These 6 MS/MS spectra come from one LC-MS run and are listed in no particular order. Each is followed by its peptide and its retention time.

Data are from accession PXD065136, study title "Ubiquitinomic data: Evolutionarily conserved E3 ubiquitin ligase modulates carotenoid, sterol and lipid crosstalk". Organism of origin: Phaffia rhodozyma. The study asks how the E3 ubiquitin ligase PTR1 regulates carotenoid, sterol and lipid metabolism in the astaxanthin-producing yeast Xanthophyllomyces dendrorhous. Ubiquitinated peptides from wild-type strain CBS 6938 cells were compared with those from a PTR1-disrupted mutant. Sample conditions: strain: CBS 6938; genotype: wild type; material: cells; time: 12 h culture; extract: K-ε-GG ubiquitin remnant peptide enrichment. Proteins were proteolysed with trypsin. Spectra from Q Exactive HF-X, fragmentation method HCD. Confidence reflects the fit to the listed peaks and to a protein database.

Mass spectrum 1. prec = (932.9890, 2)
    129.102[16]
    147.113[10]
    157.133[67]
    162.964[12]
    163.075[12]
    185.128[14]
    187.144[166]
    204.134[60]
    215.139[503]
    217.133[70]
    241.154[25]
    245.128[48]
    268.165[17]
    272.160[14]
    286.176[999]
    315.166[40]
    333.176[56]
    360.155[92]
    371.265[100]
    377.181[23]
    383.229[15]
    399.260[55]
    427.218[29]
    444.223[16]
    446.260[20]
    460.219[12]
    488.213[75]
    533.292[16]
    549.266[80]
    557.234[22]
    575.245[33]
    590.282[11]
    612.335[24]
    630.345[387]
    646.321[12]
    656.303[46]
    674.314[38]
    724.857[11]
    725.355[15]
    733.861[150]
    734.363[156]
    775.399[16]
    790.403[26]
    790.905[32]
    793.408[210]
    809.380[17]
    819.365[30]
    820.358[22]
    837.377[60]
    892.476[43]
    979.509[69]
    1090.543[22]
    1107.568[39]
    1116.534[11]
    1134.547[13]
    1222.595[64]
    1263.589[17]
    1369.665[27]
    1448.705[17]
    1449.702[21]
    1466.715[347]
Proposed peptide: TLAIPFDQSVYPSIEGK
Match confidence: secure
Next best: n/a
Ion assignments:
b3	286.176
b2	215.139
y6	630.345
y13	1466.715
y7	793.408
a2	187.144
y13++ 13C	734.363
y13++	733.861
a4	371.265
int PFD	360.155
int PFDQ	488.213
int PF-CO	217.133
y9	979.509
int LA-CO	157.133
y11	1222.595
y2	204.134
y3	333.176
b4	399.260
int PF	245.128
y8	892.476
y3-H2O	315.166
y10	1107.568
int PFDQSV	674.314
int PFDQS	575.245
y14++ 13C	790.905
int PSIE	427.218
y12	1369.665
y14++	790.403
y6-H2O	612.335
y10-NH3	1090.543
y13-H2O 13C	1449.702
y4	446.260
b3-H2O	268.165
y13-H2O	1448.705
y5	533.292
y1-H2O	129.102
y7-H2O	775.399
y13-H2O++ 13C	725.355
int LA	185.128
y13-H2O++	724.857
y1	147.113
Eluted at 86.3 min

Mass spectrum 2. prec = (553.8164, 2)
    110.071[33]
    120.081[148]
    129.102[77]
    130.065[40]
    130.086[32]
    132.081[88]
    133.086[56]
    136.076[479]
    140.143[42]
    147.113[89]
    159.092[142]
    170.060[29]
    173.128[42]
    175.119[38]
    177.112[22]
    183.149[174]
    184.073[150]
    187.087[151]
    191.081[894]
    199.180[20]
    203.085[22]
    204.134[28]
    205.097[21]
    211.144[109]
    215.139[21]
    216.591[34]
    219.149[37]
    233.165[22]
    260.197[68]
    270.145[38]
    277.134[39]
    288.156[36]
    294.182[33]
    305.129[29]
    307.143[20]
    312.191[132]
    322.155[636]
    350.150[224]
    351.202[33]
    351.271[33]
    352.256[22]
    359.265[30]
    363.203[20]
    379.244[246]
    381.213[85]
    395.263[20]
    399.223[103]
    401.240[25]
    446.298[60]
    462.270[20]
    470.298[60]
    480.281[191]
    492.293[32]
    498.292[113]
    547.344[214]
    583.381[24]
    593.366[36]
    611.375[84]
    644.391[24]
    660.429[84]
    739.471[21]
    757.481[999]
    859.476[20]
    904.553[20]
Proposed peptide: YWPITSVLK
Match confidence: secure
Next best: n/a
Ion assignments:
y7	757.481
a2	322.155
imm. Y	136.076
y7++	379.244
b2	350.150
y5	547.344
int PI-CO	183.149
imm. W	159.092
int PIT	312.191
int PITSV	498.292
int PI	211.144
int PITS	399.223
y1	147.113
y6	660.429
int PITSVL	611.375
y1-H2O	129.102
y2	260.197
y4	446.298
int TSV-H2O	270.145
int TSV	288.156
int PIT-H2O	294.182
y1-NH3	130.086
y3	359.265
int ITSV	401.240
y7-H2O	739.471
y4-NH3++	215.139
Eluted at 86.0 min

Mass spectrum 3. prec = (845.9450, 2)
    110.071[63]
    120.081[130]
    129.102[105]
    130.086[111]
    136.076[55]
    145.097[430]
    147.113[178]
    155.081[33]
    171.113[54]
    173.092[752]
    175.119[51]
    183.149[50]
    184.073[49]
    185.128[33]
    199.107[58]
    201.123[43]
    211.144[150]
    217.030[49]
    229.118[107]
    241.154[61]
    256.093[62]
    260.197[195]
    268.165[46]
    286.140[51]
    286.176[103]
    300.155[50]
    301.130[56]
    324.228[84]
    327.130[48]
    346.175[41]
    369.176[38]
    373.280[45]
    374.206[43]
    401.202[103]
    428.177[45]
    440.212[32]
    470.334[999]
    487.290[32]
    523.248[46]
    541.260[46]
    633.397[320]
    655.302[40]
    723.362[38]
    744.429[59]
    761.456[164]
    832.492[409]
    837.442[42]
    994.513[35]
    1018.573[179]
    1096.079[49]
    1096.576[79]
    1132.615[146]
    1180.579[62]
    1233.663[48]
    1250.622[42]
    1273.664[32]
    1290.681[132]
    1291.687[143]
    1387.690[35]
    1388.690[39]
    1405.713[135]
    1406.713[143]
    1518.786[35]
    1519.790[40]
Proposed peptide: TALDGTNWAQYPLIK
Match confidence: secure
Next best: n/a
Ion assignments:
y4	470.334
b2	173.092
a2	145.097
y7	832.492
y5	633.397
y2	260.197
y8	1018.573
y1	147.113
y6	761.456
int PL	211.144
y9	1132.615
y12 13C	1406.713
y11 13C	1291.687
y12	1405.713
y11	1290.681
y1-NH3	130.086
int LD	229.118
y1-H2O	129.102
b4	401.202
b3	286.176
int PLI	324.228
y6-NH3	744.429
int NW	301.130
imm. Y	136.076
int LDG	286.140
int ALD	300.155
int PL-CO	183.149
y10	1233.663
b3-H2O	268.165
b6-H2O	541.260
y3	373.280
int LD-CO	201.123
int YPL	374.206
y13 13C	1519.790
b7-H2O	655.302
y12-NH3	1388.690
y13	1518.786
y12-H2O	1387.690
b2-H2O	155.081
int AL	185.128
int YPLI	487.290
b5-H2O	440.212
y11-NH3	1273.664
Eluted at 85.8 min

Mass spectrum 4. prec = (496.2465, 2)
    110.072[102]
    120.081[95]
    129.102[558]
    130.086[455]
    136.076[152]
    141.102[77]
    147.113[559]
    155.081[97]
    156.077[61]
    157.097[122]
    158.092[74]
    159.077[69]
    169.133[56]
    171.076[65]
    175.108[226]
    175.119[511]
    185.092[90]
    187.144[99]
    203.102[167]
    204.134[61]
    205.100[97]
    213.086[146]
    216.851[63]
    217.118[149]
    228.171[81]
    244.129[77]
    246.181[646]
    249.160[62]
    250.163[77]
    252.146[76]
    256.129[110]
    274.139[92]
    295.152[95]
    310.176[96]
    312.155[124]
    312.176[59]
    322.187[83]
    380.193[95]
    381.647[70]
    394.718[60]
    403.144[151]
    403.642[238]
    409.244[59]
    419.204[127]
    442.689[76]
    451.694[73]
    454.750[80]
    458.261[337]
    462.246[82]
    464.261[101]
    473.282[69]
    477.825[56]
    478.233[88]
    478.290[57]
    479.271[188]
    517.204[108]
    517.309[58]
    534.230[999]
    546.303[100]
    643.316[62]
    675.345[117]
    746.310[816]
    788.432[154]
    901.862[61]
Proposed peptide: RFDDPDVK
Match confidence: probable
Next best: n/a
Ion assignments:
b4	534.230
b6	746.310
y2	246.181
y1	147.113
y1-H2O	129.102
y1-NH3	130.086
y4	458.261
int DP	213.086
b3	419.204
int PDV	312.155
b4-NH3	517.204
imm. F	120.081
int DP-CO	185.092
y2-H2O	228.171
Eluted at 20.8 min

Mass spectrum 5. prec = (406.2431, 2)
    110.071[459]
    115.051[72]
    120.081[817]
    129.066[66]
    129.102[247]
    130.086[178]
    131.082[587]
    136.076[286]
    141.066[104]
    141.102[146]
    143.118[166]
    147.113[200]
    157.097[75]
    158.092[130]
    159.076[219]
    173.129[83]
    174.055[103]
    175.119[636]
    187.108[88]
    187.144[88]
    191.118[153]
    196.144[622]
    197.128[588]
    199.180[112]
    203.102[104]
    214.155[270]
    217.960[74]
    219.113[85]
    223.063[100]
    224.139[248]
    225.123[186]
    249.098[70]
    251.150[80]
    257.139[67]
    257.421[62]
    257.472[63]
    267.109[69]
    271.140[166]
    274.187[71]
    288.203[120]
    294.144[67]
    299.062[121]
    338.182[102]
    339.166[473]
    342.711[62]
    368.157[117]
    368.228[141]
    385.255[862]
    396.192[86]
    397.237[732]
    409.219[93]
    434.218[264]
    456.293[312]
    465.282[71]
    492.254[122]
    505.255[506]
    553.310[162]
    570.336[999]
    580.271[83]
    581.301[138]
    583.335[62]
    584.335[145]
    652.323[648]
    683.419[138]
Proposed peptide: QLNAPLR
Match confidence: secure
Next best: n/a
Ion assignments:
y5	570.336
y3	385.255
p-H2O++	397.237
y1	175.119
b3-NH3	339.166
y4	456.293
a2	214.155
b2-H2O	224.139
b2-NH3	225.123
y5-NH3	553.310
y3-NH3	368.228
y6	683.419
y1-NH3	158.092
y2	288.203
b3-H2O	338.182
b4-H2O	409.219
Eluted at 29.4 min

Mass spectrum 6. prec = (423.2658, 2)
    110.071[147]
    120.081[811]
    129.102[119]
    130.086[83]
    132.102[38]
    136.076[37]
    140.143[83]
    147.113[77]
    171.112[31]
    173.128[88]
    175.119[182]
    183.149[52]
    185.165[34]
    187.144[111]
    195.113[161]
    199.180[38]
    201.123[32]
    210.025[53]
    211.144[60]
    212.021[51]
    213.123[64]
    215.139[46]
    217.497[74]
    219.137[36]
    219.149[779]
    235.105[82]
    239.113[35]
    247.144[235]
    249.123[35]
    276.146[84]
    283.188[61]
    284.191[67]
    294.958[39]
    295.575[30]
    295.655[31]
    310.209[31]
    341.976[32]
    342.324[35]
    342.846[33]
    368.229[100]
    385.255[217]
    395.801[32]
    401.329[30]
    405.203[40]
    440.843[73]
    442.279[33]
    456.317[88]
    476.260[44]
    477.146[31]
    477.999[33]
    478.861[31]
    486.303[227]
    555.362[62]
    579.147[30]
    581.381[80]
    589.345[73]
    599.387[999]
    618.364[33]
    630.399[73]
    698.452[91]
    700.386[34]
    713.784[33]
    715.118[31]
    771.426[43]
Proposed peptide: FVLTPIR
Match confidence: secure
Next best: n/a
Ion assignments:
y5	599.387
imm. F	120.081
a2	219.149
b2	247.144
y4	486.303
y3	385.255
y1	175.119
int LT-CO	187.144
y3-NH3	368.229
y6	698.452
y5-H2O	581.381
int PI	211.144
int PI-CO	183.149
int LT	215.139
Eluted at 67.5 min